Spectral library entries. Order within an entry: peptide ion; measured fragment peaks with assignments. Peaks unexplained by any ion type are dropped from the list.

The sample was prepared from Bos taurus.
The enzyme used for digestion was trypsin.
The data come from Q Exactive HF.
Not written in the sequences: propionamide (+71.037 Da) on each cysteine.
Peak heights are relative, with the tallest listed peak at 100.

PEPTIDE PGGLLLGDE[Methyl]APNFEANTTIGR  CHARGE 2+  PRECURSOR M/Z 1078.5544
175.119=9 (y1)
212.103=21 (b3)
232.140=17 (y2)
284.195=7 (GLL internal)
297.191=36 (a4)
325.187=49 (b4)
410.274=25 (a5)
438.270=49 (b5)
523.362=12 (a6)
551.355=16 (b6)
661.363=8 (y6)
723.403=18 (b8)
732.405=12 (y7)
861.433=10 (y8)
919.499=8 (b10-H2O)
1219.605=100 (y11)
1290.642=21 (y12)
1433.707=24 (y13)
1548.746=15 (y14)
1605.754=59 (y15)
1718.810=37 (y16)
1831.910=14 (y17)
Estimated confidence: 90%

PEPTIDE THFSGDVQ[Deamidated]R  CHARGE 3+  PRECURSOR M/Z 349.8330
74.061=17 (a1)
88.040=50 (immonium D)
110.072=33 (immonium H)
112.087=10 (immonium R-NH3)
120.081=36 (immonium F)
158.092=15 (y1-NH3)
175.119=100 (y1)
239.114=70 (b2)
286.151=31 (y2-H2O)
304.161=94 (y2)
386.182=24 (b3)
403.229=41 (y3)
473.219=11 (b4)
502.239=9 (a5)
518.256=12 (y4)
530.236=8 (b5)
645.264=22 (b6)
Estimated confidence: 90%

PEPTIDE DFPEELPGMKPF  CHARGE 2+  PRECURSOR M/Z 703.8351
102.055=6 (immonium E)
104.053=8 (immonium M)
120.081=40 (immonium F)
235.107=70 (a2)
263.104=7 (b2)
263.138=84 (y2)
286.121=33 (PGM internal)
356.145=78 (PEE internal)
360.155=4 (b3)
391.233=20 (y3)
414.215=90 (PGMK internal)
469.229=42 (PEEL internal)
572.789=47 (y10(2+))
618.238=5 (b5)
676.347=100 (y6)
731.325=6 (b6)
789.430=16 (y7)
918.476=14 (y8)
1047.516=8 (y9)
1144.569=13 (y10)
Estimated confidence: 99%